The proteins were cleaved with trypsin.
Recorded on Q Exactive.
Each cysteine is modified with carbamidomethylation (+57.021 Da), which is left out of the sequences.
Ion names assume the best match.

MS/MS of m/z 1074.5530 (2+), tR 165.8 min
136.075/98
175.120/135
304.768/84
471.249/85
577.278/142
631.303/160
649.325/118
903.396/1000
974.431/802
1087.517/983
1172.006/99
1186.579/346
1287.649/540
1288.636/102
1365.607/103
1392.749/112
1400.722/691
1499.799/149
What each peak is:
  175.120 y1 +R
  577.278 y5
  903.396 y8 +PND
  974.431 y9 +A
  1087.517 y10 +L
  1186.579 y11 +V
  1287.649 y12 +T
  1400.722 y13 +L
  1499.799 y14 +V
  649.325 b6
  631.303 b6-H2O
  136.075 Y immonium
Best hit: LVSEGYVLTVLAPNDEAMAR
Reliability: probable, 90%
Chemical formula: C94H154N24O31S
Calculated mass: 2147.0933 Da
Cleavages seen: 9 of 19
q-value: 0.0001
Stretches of unproven order: L1-Y6, P13-D15, E16-A19